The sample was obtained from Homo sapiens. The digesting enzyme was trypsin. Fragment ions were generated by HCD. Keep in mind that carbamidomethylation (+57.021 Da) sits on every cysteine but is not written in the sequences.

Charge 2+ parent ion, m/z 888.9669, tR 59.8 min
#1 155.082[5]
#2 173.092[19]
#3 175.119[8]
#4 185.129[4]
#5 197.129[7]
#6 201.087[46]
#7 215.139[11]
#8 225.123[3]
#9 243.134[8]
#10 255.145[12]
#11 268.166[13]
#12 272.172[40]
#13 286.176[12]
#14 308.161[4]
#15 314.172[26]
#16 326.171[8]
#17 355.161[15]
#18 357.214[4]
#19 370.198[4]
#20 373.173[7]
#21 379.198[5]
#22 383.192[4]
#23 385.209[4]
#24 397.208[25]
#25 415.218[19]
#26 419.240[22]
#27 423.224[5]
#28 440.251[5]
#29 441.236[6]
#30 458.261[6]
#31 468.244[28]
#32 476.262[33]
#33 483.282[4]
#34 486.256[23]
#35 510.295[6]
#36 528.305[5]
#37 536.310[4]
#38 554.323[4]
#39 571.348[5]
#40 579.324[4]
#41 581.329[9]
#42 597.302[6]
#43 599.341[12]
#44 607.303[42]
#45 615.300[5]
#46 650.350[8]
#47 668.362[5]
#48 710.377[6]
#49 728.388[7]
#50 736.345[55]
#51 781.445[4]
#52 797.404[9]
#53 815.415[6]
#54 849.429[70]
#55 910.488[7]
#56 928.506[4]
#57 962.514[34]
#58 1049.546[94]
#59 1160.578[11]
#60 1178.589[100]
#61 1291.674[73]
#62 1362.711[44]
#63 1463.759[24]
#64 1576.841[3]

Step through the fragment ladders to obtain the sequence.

Precursor: m/z 888.9669; charge: 2+; neutral mass: 1775.919 Da.

y fragments, read from the C-terminus, starting with one water and one proton (19.018):
y1 175.119: +156.101 = R
y2 272.172: +97.053 = P
y3 419.240: +147.068 = F
y4 476.262: +57.022 = G
y5 607.303: +131.041 = M
y6 736.345: +129.042 = E
y7 849.429: +113.084 = L/I
y8 962.514: +113.085 = L/I
y9 1049.546: +87.032 = S
y10 1178.589: +129.043 = E
y11 1291.674: +113.085 = L/I
y12 1362.711: +71.037 = A
y13 1463.759: +101.048 = T
y14 1576.841: +113.082 = L/I
How far from the last y ion to MH+? 200.09 = a gap that could be A + E

The b-ion series, read from the N-terminus, with a start of 1.007 (one proton):
b2 201.087: +200.080 = a gap that could be A + E
b3 314.172: +113.085 = L/I
b4 415.218: +101.046 = T
b5 486.256: +71.038 = A
b6 599.341: +113.085 = L/I
b7 728.388: +129.047 = E
b8 815.415: +87.027 = S
b9 928.506: +113.091 = L/I

Partial sequence: (200.080 Da)LTALESLLEMGFPR. Read L as L or I.

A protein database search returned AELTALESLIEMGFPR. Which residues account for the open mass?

AE accounts for the 200.080 gap (calc. 200.080).
Peptide mass: 1775.913 Da (calculated).

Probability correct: 99%
Fragment assignments:
173.092 → a2
175.119 → y1
185.129 → AL internal
197.129 → LT-H2O internal
201.087 → b2
215.139 → LT internal
225.123 → EL-H2O internal
243.134 → EL internal
255.145 → y2-NH3
272.172 → y2
286.176 → a3
314.172 → b3
397.208 → b4-H2O
415.218 → b4
419.240 → y3
458.261 → a5
468.244 → b5-H2O
476.262 → y4
486.256 → b5
571.348 → a6
581.329 → b6-H2O
599.341 → b6
607.303 → y5
710.377 → b7-H2O
728.388 → b7
736.345 → y6
797.404 → b8-H2O
815.415 → b8
849.429 → y7
910.488 → b9-H2O
928.506 → b9
962.514 → y8
1049.546 → y9
1160.578 → y10-H2O
1178.589 → y10
1291.674 → y11
1362.711 → y12
1463.759 → y13
1576.841 → y14